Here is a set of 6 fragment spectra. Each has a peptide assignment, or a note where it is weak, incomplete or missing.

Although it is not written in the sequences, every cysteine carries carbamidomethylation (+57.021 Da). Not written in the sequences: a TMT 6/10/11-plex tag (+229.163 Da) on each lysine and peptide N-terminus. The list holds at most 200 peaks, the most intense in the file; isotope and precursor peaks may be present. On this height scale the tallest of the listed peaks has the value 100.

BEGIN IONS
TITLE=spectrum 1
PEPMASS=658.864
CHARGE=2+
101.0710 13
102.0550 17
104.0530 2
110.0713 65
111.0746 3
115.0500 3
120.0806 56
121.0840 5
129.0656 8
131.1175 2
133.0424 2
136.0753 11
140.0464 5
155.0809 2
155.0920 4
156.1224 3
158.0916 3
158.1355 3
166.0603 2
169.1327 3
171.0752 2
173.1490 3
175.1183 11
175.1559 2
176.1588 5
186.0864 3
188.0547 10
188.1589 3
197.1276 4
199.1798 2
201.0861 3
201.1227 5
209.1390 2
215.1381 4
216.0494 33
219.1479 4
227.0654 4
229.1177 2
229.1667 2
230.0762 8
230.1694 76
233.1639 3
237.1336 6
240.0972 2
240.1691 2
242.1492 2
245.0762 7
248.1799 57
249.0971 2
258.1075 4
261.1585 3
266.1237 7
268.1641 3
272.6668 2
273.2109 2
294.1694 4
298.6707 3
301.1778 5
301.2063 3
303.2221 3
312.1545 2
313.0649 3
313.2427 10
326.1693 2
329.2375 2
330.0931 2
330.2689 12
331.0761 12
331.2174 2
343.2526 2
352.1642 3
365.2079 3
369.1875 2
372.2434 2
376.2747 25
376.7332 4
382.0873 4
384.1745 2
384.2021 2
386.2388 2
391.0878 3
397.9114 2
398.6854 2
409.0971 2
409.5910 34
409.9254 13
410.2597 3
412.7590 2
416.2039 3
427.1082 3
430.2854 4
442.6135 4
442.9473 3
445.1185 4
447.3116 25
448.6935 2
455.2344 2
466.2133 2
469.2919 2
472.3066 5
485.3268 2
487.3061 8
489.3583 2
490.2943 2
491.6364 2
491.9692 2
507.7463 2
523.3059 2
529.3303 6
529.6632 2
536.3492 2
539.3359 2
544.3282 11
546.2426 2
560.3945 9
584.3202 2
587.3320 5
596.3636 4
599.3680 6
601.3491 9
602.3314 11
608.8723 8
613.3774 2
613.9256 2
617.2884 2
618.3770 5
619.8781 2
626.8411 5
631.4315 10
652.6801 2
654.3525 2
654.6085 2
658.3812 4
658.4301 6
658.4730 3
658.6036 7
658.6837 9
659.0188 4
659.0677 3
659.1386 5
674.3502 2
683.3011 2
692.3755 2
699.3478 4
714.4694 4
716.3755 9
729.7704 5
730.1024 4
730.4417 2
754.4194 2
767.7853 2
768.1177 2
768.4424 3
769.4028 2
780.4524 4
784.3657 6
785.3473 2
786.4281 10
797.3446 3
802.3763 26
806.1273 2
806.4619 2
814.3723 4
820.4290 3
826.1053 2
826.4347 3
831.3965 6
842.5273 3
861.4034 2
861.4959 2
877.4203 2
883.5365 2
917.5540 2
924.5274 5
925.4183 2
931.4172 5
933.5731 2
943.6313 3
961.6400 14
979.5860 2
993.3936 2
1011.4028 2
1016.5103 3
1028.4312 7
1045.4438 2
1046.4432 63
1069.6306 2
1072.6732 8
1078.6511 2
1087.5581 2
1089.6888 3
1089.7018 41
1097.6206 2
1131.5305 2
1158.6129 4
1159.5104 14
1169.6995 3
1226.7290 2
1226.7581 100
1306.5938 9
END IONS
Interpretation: unidentified
Observed mass: 1315.713 Da

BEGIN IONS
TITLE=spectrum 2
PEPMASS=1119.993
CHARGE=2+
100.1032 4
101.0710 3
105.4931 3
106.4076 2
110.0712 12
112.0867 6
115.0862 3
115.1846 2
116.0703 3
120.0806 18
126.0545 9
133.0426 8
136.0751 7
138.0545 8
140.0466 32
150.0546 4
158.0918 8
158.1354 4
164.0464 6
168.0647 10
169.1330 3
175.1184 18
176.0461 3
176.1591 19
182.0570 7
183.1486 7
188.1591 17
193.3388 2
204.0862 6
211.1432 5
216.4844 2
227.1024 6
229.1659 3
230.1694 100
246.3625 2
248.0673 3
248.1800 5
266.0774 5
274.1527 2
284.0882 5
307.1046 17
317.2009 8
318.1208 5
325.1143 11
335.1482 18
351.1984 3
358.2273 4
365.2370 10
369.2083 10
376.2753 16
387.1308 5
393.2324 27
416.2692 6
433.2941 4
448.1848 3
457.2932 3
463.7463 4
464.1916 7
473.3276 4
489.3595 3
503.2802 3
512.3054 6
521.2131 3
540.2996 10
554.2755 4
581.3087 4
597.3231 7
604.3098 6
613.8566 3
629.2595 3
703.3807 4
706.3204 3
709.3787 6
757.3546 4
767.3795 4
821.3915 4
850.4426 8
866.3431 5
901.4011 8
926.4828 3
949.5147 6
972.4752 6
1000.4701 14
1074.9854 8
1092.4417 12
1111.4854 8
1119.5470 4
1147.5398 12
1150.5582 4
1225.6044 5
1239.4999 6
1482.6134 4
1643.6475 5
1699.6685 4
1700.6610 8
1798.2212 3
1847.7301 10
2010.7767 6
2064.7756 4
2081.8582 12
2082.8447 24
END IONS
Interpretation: YFGCGSVFPECLEECR
Confidence: very strong
Next best: none close
Modifications: only the fixed ones | Theoretical neutral mass: 2237.9747 Da | Explained intensity: 44% | Observed mass: 2237.971 Da | Stretches of unproven order: G5-S6, P9-E10, L12-E13
Ion assignments: 230.17 intact tag, 393.23 b1, 120.08 Imm-F, 335.15 y2, 175.12 y1, 1000.47 b7, 1147.54 b8, 1092.44 y8, 365.24 a1, 540.30 b2, 901.40 b6, 133.04 Imm-C(cam), 158.09 y1-NH3, 1111.49 p-NH3²⁺, 464.19 y3, 136.08 Imm-Y, 597.32 b3, 112.09 Imm-R-NH3, 512.31 a2, 972.48 a7, 1239.50 y9, 318.12 y2-NH3, 387.13 int PEC, 866.34 y6, 1119.55 a8, 757.35 b4, 1699.67 y14, 1482.61 y12, 706.32 y5, 629.26 int PECLE

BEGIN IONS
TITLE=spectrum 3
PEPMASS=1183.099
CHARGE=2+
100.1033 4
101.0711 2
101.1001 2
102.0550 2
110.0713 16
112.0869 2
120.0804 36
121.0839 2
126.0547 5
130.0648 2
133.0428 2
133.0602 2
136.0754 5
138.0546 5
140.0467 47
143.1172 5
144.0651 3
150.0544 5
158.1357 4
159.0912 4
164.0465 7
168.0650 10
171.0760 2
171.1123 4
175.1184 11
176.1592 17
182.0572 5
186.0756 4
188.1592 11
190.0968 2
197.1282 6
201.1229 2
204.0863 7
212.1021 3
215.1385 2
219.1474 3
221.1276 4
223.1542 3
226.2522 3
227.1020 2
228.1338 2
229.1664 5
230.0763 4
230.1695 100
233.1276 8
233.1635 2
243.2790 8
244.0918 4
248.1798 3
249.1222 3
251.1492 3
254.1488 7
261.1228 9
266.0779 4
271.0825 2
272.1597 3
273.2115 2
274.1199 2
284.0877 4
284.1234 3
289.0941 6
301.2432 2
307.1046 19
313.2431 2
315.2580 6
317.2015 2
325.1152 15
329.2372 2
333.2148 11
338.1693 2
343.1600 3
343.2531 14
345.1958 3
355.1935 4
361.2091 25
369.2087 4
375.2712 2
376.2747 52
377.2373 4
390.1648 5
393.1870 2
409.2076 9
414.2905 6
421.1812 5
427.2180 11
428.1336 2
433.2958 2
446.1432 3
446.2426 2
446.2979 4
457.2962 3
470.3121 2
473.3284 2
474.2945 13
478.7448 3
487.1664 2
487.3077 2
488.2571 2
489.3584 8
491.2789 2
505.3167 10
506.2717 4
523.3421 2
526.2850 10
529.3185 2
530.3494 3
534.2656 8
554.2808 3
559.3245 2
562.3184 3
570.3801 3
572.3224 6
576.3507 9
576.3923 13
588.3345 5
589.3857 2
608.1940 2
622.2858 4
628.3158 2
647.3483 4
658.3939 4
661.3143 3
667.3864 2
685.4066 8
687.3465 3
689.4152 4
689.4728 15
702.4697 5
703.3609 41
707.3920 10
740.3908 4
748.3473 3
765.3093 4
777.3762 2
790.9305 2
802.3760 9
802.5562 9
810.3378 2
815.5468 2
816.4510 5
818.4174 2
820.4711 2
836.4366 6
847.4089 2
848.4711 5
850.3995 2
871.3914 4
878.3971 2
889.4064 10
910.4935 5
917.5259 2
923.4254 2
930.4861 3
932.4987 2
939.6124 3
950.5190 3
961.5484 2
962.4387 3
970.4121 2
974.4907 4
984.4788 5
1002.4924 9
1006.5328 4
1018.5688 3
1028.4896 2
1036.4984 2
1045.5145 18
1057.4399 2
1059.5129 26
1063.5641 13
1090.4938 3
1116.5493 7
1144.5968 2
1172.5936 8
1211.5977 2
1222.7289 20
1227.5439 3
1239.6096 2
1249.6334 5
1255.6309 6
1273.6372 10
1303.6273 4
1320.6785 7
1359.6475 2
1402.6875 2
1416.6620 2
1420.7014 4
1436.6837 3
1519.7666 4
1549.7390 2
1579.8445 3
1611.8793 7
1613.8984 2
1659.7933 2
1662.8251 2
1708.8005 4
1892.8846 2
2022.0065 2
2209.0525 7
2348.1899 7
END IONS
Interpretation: MINDINDAWGGLEMAEK
Confidence: very strong
Next best: none close
Modifications: only the fixed ones | Theoretical neutral mass: 2364.1859 Da | Explained intensity: 31% | Observed mass: 2364.183 Da | Stretches of unproven order: none
Ion assignments: 230.17 intact tag, 376.27 y1, 703.36 b4, 361.21 b1, 1045.51 b7, 1063.56 y8, 474.29 b2, 333.21 a1, 505.32 y2, 707.39 y4, 576.35 y3, 1116.55 b8, 1320.68 y10, 836.44 y5, 588.33 b3, 816.45 b5, 1249.63 y9, 159.09 Imm-W, 1006.53 y7, 446.30 a2, 930.49 b6, 343.16 int IND, 1549.74 y12, 932.50 y6-NH3, 1662.83 y13, 559.32 y3-NH3, 102.06 Imm-E, 1028.49 b7-NH3, 818.42 y5-H2O, 228.13 int GGL, 1416.66 b11, 1359.65 b10, 487.31 y2-H2O

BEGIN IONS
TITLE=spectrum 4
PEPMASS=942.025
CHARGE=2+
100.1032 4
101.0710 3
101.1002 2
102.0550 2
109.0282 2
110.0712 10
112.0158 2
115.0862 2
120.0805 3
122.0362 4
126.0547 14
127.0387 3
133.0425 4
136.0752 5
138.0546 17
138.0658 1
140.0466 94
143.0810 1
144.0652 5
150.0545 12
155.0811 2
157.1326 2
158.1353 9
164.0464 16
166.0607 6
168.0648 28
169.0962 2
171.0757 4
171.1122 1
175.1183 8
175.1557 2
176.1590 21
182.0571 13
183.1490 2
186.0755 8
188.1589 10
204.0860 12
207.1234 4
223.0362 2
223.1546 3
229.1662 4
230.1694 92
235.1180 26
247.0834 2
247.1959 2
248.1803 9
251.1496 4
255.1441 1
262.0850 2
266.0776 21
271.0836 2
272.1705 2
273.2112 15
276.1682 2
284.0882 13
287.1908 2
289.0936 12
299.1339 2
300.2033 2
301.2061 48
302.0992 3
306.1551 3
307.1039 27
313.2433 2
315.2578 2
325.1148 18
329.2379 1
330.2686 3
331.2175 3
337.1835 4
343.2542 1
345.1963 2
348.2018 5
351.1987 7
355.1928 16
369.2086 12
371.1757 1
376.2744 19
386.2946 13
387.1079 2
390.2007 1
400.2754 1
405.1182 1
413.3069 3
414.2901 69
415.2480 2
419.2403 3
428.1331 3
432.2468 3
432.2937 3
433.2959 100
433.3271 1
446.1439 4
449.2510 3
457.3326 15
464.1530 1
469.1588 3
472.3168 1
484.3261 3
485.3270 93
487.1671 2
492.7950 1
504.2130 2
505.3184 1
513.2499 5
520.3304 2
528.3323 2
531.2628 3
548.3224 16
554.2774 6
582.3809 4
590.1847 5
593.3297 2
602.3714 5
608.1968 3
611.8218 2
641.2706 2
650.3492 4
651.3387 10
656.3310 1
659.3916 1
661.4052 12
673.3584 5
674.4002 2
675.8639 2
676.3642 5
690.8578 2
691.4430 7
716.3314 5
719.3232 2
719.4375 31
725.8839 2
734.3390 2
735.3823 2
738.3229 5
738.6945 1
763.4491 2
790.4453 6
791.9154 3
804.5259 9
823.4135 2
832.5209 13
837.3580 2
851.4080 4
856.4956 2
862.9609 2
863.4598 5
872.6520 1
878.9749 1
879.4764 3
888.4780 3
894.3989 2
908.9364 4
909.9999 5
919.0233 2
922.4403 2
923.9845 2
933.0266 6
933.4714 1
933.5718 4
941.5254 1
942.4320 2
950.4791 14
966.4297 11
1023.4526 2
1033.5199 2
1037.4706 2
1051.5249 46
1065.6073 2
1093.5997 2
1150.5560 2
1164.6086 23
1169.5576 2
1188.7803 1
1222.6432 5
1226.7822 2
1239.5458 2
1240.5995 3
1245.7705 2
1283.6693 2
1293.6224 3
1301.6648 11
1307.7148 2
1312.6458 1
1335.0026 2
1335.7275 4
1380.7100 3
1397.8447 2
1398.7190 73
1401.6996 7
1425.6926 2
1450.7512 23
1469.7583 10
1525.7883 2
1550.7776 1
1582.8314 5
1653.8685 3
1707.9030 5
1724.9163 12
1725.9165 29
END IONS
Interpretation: ALAPHITCEIDGK
Confidence: very strong
Next best: none close
Modifications: only the fixed ones | Theoretical neutral mass: 1882.0388 Da | Explained intensity: 54% | Protein's organism: Nematostella vectensis | Observed mass: 1882.035 Da | Stretches of unproven order: none
Ion assignments: 433.30 y2, 485.33 b3, 230.17 intact tag, 1398.72 y10, 414.29 b2, 301.21 b1, 1051.52 y7, 719.44 b5, 235.12 int PH, 1164.61 y8, 1450.75 b11, 376.27 y1, 548.32 y3, 273.21 a1, 457.33 a3, 950.48 y6, 386.29 a2, 832.52 b6, 661.41 y4, 1301.66 y9, 651.34 y9²⁺, 1469.76 y11, 110.07 Imm-H, 804.53 a6, 691.44 a5, 933.03 p-H2O²⁺, 790.45 y5, 1582.83 y12, 738.32 int PHITCE, 1222.64 b9, 348.20 int PHI, 133.04 Imm-C(cam), 251.15 int HI, 1335.73 b10, 582.38 b4, 933.57 b7, 207.12 int PH-CO, 449.25 int PHIT, 223.15 int HI-CO, 306.16 int APH, 1380.71 y10-H2O, 419.24 int LAPH, 102.06 Imm-E, 1033.52 y7-H2O, 690.86 y10-H2O²⁺, 1093.60 b8, 169.10 int AP, 735.38 y11²⁺, 725.88 b11²⁺, 611.82 b9²⁺, 262.09 int TC, 1065.61 a8, 504.21 int ITCE

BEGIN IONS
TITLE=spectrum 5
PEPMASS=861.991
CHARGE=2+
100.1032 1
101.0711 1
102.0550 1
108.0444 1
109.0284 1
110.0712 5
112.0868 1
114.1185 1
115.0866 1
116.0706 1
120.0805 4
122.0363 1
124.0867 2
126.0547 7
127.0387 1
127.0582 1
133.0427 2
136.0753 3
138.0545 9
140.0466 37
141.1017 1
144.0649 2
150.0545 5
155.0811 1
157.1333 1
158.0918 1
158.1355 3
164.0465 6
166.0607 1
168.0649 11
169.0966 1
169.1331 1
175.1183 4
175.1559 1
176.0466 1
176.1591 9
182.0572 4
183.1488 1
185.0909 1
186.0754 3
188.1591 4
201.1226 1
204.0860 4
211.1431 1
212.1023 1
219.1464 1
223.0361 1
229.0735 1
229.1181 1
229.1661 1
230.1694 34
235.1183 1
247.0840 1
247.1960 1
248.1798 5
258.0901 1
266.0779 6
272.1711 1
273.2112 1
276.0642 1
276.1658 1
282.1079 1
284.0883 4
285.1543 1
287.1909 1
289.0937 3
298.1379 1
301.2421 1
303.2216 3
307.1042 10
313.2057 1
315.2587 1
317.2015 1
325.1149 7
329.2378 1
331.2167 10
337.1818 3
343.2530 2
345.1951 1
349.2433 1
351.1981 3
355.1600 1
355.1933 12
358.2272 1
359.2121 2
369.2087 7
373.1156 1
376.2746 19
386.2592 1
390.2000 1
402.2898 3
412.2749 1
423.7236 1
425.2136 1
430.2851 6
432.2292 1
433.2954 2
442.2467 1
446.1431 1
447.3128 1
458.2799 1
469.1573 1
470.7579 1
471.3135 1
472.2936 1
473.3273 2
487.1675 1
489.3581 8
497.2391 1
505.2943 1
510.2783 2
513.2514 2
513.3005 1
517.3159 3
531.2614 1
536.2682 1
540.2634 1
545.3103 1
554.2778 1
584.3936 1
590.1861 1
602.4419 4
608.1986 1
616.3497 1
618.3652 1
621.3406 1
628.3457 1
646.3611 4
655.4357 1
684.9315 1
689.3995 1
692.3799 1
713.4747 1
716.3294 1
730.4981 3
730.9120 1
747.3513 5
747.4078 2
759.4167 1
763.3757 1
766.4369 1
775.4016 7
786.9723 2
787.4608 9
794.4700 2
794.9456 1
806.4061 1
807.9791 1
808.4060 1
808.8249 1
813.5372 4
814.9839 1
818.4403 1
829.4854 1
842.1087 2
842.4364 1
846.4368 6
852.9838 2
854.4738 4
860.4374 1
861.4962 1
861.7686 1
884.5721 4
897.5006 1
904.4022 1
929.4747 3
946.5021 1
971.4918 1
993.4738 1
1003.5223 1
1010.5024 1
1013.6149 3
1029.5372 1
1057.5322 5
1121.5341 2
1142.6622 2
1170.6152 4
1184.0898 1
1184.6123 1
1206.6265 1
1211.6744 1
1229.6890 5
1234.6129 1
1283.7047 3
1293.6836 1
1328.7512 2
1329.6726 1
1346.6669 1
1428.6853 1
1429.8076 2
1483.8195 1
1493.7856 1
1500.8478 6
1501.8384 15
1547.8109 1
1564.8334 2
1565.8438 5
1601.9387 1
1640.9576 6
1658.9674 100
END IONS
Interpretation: TVSEEAM(+15.99)QILK
Confidence: very strong
Next best: none close
Modifications: oxidation on M7 | Theoretical neutral mass: 1721.9639 Da | Explained intensity: 26% | Protein's organism: Nematostella vectensis | Observed mass: 1721.967 Da | Stretches of unproven order: none
Ion assignments: 230.17 intact tag, 376.27 y1, 331.22 b1, 489.36 y2, 775.40 b5, 430.29 b2, 846.44 b6, 1057.53 b8-CH4SO, 1229.69 y9-CH4SO, 646.36 b4, 1170.62 b9-CH4SO, 813.54 y5-CH4SO, 602.44 y3, 884.57 y6-CH4SO, 517.32 b3, 730.50 y4, 1283.70 b10-CH4SO, 929.47 b7-CH4SO, 402.29 a2, 1013.61 y7-CH4SO, 303.22 a1, 1328.75 y10-CH4SO, 1121.53 b8, 852.98 p-H2O²⁺, 1142.66 y8-CH4SO, 747.41 a5, 618.37 a4, 1234.61 b9, 102.06 Imm-E, 818.44 a6, 628.35 b4-H2O, 713.47 y4-NH3, 101.07 Imm-Q, 1206.63 a9, 993.47 b7, 1293.68 y9, 412.27 b2-H2O

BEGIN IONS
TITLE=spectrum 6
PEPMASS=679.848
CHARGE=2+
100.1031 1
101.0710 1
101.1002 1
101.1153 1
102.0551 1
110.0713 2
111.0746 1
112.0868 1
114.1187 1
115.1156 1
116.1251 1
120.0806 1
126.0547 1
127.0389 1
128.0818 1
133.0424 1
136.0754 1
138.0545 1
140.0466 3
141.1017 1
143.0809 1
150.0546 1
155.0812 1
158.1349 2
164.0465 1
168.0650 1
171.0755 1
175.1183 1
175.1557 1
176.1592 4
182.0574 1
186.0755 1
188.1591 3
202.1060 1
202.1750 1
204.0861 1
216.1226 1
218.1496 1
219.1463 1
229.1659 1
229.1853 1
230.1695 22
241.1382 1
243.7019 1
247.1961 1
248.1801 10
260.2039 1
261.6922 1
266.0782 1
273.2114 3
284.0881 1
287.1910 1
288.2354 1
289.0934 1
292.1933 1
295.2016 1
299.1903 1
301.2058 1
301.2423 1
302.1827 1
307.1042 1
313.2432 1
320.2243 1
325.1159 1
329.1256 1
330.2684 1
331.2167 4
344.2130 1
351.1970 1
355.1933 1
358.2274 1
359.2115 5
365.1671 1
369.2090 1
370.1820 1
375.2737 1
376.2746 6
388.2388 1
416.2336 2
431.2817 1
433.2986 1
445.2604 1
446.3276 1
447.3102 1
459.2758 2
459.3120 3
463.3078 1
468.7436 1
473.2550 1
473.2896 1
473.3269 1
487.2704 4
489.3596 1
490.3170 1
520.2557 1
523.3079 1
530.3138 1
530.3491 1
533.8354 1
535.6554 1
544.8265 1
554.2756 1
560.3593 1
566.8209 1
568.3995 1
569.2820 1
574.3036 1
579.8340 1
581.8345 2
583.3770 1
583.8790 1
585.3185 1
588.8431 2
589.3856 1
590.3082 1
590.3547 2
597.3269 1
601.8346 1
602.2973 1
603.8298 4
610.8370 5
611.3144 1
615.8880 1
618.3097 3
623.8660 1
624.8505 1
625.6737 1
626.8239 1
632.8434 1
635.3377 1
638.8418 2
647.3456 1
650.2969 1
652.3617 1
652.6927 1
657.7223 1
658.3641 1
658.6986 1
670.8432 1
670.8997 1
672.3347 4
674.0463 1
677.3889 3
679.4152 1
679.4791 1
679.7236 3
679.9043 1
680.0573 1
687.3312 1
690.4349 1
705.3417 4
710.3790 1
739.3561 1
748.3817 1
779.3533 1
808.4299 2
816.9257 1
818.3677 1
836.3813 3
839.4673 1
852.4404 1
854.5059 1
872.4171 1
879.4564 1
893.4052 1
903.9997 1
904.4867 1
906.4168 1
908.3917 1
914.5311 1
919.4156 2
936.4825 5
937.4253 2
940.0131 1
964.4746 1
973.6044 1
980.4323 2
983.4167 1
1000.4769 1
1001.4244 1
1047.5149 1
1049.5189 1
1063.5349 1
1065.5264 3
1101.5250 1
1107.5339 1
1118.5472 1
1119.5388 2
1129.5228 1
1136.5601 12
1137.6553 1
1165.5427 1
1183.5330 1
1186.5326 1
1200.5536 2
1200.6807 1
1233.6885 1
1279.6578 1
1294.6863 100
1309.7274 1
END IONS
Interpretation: EGAMSMM(+15.99)K
Confidence: strong
Next best: EGAMSM(+15.99)MK [very weak]
Too few site-determining ions to place the modification firmly.
Modifications: oxidation on M7 | Theoretical neutral mass: 1357.6810 Da | Explained intensity: 23% | Protein's organism: Nematostella vectensis | Observed mass: 1357.681 Da | Stretches of unproven order: none
Ion assignments under the best match: 230.17 intact tag, 376.27 y1, 359.21 b1, 936.48 y7-CH4SO, 331.22 a1, 487.27 b3, 705.34 b5, 618.31 b4, 459.31 y2-CH4SO, 836.38 b6, 459.28 a3, 416.23 b2, 590.35 y3-CH4SO, 919.42 b7-CH4SO, 879.46 y6-CH4SO, 670.84 p-H2O²⁺, 687.33 b5-H2O, 818.37 b6-H2O, 1000.48 y7, 102.06 Imm-E, 523.31 y2, 872.42 y5, 983.42 b7, 388.24 a2

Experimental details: The analysed material came from Nematostella vectensis. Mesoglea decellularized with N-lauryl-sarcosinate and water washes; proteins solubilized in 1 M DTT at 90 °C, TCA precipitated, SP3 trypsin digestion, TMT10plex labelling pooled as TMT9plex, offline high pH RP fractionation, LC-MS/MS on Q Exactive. Protease used: trypsin. Note that the instrument was Q Exactive.